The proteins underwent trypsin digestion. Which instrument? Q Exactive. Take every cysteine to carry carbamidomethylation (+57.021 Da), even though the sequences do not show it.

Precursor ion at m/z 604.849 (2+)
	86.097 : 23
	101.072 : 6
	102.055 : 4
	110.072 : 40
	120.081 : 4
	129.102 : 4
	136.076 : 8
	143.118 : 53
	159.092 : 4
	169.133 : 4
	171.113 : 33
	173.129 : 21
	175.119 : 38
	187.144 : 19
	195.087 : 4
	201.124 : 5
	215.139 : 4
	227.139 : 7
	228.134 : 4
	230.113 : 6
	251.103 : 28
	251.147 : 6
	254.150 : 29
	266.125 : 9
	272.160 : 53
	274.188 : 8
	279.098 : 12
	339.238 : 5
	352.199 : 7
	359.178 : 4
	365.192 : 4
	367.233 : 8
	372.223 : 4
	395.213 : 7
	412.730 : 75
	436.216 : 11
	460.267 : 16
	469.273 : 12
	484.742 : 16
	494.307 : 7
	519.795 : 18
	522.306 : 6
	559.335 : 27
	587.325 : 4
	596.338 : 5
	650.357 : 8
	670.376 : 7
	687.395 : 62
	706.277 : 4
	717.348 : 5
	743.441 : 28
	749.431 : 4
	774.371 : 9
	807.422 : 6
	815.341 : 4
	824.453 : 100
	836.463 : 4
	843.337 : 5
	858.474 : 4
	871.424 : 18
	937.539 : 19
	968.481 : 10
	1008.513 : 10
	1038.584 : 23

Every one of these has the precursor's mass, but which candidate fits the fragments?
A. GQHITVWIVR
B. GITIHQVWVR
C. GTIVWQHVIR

Answer B: GITIHQVWVR. Matches among the b and y ions: 2 for A, 16 for B and 4 for C.

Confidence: near certain, 99%
Labelled peaks:
* 175.119 = y1
* 274.188 = y2
* 460.267 = y3
* 559.335 = y4
* 687.395 = y5
* 824.453 = y6
* 412.730 = y6++
* 937.539 = y7
* 469.273 = y7++
* 1038.584 = y8
* 519.795 = y8++
* 171.113 = b2
* 272.160 = b3
* 522.306 = b5
* 650.357 = b6
* 749.431 = b7
* 807.422 = y6-NH3
* 254.150 = b3-H2O
* 367.233 = b4-H2O
* 143.118 = a2
* 494.307 = a5
* 596.338 = prec-NH3++
* 187.144 = internal IT-CO
* 215.139 = internal IT
* 228.134 = internal QV
* 266.125 = internal HQ
* 352.199 = internal TIH
* 365.192 = internal HQV
* 86.097 = immonium L/I
* 101.072 = immonium Q
* 110.072 = immonium H
* 159.092 = immonium W